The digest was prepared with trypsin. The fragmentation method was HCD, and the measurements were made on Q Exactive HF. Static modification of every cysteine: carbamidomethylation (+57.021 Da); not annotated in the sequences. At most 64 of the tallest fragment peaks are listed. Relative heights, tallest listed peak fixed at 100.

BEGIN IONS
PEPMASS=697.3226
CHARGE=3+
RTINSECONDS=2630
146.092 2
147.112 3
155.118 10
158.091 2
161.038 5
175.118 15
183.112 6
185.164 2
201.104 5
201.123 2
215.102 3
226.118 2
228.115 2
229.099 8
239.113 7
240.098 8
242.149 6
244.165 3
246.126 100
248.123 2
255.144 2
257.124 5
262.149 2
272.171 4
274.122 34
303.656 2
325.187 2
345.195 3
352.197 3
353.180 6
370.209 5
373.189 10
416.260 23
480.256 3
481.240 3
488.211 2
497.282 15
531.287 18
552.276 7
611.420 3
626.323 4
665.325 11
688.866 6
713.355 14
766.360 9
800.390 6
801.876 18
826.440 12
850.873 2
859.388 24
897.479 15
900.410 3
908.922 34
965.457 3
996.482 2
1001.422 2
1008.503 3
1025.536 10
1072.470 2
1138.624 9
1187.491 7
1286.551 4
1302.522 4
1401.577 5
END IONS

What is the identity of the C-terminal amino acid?
Arginine, i.e. R.

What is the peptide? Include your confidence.
CLVDASDTSQGRGPDDLQR, 0.99

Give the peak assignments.
246.126 (a2), 908.922 (y17++), 274.122 (b2), 859.388 (y16++), 416.260 (y3), 531.287 (y4), 801.876 (y15++), 175.118 (y1), 665.325 (y12++), 373.189 (b3), 766.360 (y14++), 800.390 (y7), 242.149 (int(LQ)), 965.457 (y18++), 900.410 (y17-NH3++), 345.195 (a3), 215.102 (int(VD)), 850.873 (y16-NH3++), 488.211 (b4), 996.482 (y9-NH3), 158.091 (y1-NH3)

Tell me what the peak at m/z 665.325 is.
The peak at m/z 665.325 is assigned to y12++, which represents the last 12 residues (TSQGRGPDDLQR), charge 2+.

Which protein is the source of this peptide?
NAD(+) hydrolase SARM1 (SARM1, Q6SZW1, Homo sapiens), residues 311 to 329.

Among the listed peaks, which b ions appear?
b2, b3 and b4.